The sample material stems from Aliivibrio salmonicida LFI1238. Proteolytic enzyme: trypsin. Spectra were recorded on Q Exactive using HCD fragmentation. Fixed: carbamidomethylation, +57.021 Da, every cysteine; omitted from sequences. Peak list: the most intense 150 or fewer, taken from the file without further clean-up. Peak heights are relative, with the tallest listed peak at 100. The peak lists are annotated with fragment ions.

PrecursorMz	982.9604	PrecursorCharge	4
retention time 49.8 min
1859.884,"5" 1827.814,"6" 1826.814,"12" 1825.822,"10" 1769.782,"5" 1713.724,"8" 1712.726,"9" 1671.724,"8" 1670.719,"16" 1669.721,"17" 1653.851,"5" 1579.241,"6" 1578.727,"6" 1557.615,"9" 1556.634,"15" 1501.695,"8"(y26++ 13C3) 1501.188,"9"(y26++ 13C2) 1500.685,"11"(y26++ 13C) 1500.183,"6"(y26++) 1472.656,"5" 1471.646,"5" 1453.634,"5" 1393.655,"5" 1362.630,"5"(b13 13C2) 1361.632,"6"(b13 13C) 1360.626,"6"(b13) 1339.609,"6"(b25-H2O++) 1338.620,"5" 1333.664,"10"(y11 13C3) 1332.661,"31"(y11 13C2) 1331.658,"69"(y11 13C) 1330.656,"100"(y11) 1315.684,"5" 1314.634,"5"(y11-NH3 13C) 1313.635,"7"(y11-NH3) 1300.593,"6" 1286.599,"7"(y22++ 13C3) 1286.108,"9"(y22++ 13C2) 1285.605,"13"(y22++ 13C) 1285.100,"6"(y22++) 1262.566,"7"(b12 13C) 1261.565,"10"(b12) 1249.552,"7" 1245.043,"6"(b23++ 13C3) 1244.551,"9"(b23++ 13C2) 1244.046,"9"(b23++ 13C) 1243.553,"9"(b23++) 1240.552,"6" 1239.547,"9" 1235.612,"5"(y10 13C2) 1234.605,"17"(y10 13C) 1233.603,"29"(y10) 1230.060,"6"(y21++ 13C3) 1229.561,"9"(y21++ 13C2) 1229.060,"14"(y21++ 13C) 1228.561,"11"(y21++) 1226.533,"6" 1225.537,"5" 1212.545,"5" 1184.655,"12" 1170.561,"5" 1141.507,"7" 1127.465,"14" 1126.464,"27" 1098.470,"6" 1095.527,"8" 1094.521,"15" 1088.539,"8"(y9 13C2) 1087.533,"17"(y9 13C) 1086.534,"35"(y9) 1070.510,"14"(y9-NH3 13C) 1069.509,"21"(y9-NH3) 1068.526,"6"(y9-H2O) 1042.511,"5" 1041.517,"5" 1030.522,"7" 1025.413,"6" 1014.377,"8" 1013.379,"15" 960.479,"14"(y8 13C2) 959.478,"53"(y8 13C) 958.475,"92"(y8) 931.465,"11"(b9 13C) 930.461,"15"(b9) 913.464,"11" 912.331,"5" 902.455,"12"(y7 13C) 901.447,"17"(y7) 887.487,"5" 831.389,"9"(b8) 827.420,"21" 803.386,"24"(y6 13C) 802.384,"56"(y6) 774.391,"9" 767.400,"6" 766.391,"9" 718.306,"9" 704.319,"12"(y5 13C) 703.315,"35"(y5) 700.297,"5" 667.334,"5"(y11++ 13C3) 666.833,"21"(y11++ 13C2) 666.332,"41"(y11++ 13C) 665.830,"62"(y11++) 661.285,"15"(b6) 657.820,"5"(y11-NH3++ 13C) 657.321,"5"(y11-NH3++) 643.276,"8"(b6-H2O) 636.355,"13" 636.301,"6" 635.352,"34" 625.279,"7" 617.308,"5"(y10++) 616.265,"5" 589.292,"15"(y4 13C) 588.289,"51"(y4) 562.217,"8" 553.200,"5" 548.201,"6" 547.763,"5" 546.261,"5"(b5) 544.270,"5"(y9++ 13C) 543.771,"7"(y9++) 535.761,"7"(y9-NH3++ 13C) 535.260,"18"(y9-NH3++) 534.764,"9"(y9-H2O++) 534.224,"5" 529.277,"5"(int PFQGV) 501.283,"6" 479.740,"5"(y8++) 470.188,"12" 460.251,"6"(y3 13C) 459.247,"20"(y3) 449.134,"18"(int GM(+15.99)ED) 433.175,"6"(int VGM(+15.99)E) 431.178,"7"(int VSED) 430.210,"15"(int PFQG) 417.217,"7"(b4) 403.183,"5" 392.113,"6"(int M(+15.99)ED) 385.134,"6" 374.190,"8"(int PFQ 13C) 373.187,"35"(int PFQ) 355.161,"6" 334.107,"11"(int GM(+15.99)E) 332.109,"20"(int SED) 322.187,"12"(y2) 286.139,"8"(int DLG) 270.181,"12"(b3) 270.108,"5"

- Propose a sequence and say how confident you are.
  LVGM(+15.99)EDLGVSEDVITTEEHADDNIPFQGVVDEHFR (0.98)

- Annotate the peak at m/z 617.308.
  Ion y10++ is the peak at m/z 617.308: the last 10 residues (FQGVVDEHFR), charge 2+.

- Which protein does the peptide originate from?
  RNA polymerase sigma factor FliA (fliA, B6EJC0), residues 146 to 180.

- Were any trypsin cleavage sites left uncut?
  It has none.